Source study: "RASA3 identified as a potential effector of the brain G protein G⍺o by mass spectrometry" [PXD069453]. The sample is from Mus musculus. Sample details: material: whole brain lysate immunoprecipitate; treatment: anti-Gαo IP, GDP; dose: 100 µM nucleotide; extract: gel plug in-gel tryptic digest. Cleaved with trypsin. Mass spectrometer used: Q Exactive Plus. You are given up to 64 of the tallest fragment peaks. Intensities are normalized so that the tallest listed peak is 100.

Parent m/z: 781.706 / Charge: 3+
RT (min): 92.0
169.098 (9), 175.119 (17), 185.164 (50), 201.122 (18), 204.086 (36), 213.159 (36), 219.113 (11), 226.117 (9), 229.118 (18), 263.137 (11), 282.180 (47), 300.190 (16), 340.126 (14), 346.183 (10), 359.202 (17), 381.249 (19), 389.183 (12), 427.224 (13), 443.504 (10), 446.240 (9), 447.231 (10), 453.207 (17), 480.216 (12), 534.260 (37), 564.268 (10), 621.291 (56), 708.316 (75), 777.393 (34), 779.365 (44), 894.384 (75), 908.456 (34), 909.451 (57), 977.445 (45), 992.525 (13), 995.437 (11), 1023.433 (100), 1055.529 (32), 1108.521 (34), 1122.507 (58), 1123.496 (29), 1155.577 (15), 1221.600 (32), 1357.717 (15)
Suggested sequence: DSHLPPSSSSLLVEDASSSTGNR
Confidence in the match: 0.99
Elemental formula: C95H155N29O40 | Intensity explained: 62% | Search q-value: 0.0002 | Taxon: Mus musculus | Stretches of unproven order: D1-H3, P5-S10, G21-N22
Assigned peaks:
175.12	y1+
346.18	y3+
447.23	y4+
534.26	y5+
621.29	y6+
708.32	y7+
779.37	y8+
894.38	y9+
1023.43	y10+
1122.51	y11+
340.13	b3+
453.21	b4+
995.44	b10+
1108.52	b11+
1221.60	b12+
977.45	b10-H2O+
185.16	internal LV-CO
201.12	internal SL
213.16	internal LV
229.12	internal VE